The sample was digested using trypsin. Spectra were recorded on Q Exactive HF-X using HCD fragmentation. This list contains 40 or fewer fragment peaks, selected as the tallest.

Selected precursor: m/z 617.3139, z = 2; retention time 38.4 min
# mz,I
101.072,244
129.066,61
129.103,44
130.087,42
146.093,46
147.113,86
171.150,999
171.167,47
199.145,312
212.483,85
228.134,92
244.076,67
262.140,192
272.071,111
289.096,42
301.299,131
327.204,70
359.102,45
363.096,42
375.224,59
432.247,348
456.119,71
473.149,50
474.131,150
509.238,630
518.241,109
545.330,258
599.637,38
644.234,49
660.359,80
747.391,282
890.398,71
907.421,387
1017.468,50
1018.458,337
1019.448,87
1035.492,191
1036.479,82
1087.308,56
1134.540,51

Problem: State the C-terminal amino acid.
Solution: K (lysine).

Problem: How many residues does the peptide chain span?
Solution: Residues: 11.

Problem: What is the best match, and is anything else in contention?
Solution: VVQC[Carbamidomethyl]SDLGLDK (prob. 0.99)

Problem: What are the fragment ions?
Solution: 101.072 imm. Q, 129.103 y1-H2O, 130.087 y1-NH3, 147.113 y1, 171.150 a2, 199.145 b2, 228.134 VQ internal, 262.140 y2, 289.096 QC[Carbamidomethyl] internal, 327.204 b3, 363.096 C[Carbamidomethyl]SD internal, 375.224 y3, 432.247 y4, 509.238 y9-H2O(2+), 518.241 y9(2+), 545.330 y5, 660.359 y6, 747.391 y7, 890.398 y8-NH3, 907.421 y8, 1017.468 y9-H2O, 1018.458 y9-NH3, 1134.540 y10

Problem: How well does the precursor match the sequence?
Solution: The m/z calculates to 617.3108, so the error is +5.0 ppm.